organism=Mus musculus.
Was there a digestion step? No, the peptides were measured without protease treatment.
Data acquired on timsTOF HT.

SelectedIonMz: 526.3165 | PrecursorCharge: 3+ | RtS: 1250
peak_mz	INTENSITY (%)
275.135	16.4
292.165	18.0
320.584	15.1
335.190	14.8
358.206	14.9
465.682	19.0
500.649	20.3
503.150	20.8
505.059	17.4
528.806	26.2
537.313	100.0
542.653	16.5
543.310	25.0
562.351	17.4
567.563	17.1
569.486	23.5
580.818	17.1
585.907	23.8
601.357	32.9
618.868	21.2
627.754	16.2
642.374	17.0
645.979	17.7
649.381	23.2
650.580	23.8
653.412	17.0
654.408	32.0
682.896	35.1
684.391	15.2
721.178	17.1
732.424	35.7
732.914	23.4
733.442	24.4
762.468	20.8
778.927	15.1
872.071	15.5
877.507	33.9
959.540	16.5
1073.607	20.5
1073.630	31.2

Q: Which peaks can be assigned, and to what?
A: y10++ = 537.31, y13++ = 732.42, y12++ = 682.90, y8 = 877.51, y11++ = 601.36, y10 = 1073.63, y10-NH3++ = 528.81, y6 = 649.38, y7 = 762.47, int YK = 292.17, y5 = 562.35, y9-NH3 = 959.54, b3-H2O = 358.21, y3 = 335.19

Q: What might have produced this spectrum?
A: IVYKPVDLSKVTSK
Reliability: 99%

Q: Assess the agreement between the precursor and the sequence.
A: From the calculated m/z, 526.3151, an error of +2.6 ppm follows.